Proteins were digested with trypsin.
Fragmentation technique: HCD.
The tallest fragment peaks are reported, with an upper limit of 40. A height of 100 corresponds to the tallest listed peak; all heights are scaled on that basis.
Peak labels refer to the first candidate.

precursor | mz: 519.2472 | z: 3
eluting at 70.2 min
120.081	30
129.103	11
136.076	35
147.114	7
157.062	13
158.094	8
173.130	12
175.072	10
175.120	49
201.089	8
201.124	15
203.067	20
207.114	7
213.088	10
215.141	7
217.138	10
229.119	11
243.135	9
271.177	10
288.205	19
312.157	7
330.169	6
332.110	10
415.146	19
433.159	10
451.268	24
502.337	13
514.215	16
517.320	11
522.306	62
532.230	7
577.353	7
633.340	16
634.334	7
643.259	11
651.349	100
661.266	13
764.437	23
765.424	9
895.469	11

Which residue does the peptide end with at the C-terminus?
Arginine [R].

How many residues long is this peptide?
13 residues long.

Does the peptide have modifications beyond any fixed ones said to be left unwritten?
No, none to report.

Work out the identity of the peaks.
{"y1 +R": 175.120, "y2 +L": 288.205, "y3 +Y": 451.268, "y4 +A": 522.306, "y5 +E": 651.349, "y6 +I": 764.437, "y7 +M": 895.469, "b2 +SD": 203.067, "b3 +E": 332.110, "b4 +T": 433.159, "b5 +V": 532.230, "b6 +E": 661.266, "y1-NH3": 158.094, "y2-NH3": 271.177, "y5-H2O": 633.340, "b4-H2O": 415.146, "b5-H2O": 514.215, "b6-H2O": 643.259, "a2": 175.072, "internal TV-CO": 173.130, "internal EA": 201.089, "internal TV": 201.124, "internal IE-CO": 215.141, "internal VE": 229.119, "internal IE": 243.135, "internal ETV-H2O": 312.157, "internal ETV": 330.169, "Imm-Y": 136.076}

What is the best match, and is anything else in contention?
{"SDETVEMIEAYLR": "99%"}

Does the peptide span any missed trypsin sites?
No site was missed.

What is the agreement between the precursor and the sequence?
m/z (calc) = 519.2485; error = -2.4 ppm.

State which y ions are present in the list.
y1, y2, y3, y4, y5, y6 and y7.

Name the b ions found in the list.
b2, b3, b4, b5 and b6.